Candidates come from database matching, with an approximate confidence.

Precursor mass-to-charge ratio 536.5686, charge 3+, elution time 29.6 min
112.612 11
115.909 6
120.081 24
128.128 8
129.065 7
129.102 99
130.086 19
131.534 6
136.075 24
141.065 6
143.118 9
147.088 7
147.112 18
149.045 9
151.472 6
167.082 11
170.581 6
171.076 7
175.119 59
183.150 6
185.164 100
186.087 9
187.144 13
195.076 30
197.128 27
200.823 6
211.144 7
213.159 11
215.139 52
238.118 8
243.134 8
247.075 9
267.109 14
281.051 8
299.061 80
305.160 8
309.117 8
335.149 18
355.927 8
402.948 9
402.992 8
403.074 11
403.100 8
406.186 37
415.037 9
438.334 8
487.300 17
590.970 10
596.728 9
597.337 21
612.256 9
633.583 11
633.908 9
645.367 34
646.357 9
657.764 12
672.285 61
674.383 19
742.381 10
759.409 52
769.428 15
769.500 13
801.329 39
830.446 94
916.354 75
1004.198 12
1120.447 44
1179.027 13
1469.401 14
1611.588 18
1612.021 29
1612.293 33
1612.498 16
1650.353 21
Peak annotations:
y1: 175.12
y2: 335.15
y3: 406.19
y5: 672.29
y6: 801.33
y7: 916.35
y9: 1120.45
b2: 213.16
a2: 185.16
immonium F: 120.08
Top candidate: LVQM[Oxidation]GFDEHEAC[Carbamidomethyl]R [99%]
Chemical formula: C66H102N20O23S2 | Theoretical neutral mass: 1606.6868 Da | Error: -1.8 ppm | Bond coverage: 8 of 12 | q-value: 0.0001 | From protein: E2 ubiquitin-conjugating enzyme (A0A3Q0KIF4) | Measured neutral mass: 1606.684 Da | Stretches of unproven order: L1-V2, Q3-M4, G5-F6, H9-E10
Probable co-eluting peptide: EIANGTVNVR (2+), giving b2 243.13, y4 487.30, y6 645.37, y7 759.41, y8 830.45

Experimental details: organism=Schistosoma mansoni. Sample conditions: material: esophageal fragment of adult worm; time: adult, 45 days after mouse infection. The protein sample was treated with trypsin for digestion. The experiment used Q Exactive HF as its mass spectrometer.